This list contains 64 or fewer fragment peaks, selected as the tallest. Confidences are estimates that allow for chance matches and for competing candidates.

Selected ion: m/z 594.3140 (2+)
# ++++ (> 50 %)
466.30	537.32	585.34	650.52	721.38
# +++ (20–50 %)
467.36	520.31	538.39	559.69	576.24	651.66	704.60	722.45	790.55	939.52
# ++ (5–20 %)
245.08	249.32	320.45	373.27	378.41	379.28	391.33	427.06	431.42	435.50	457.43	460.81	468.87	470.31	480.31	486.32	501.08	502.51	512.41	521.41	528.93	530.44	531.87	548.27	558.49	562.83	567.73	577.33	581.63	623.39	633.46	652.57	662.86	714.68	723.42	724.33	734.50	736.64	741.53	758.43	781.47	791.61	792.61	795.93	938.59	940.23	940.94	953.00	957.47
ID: FTFAALASFGR
Probability correct: 0.99
Modifications: none
Formula: C57H82N14O14
Mass error: -0.0 ppm
Share of listed intensity explained: 48%
Bonds covered: 6 of 10
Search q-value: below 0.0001
Neutral mass: 1186.613 Da
Order not fixed by the main ion series: F1-T2, F3-A4, F9-R11
Interpreted peaks: 249.32 = b2; 378.41 = b3-H2O; 379.28 = y3; 466.30 = y4; 470.31 = y9 2+; 520.31 = b5-H2O or y5-NH3; 537.32 = y5; 585.34 = p-H2O 2+; 623.39 = a6; 633.46 = b6-H2O or y6-NH3; 650.52 = y6; 651.66 = y6 isotope; 721.38 = y7; 938.59 = b9-H2O; 939.52 = y9

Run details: The study covers Bathymodiolus thermophilus and Bathymodiolus azoricus. Sample details: material: gill tissue. The enzyme used for digestion was trypsin. MS2 resolution: low (0.5 m/z tolerance).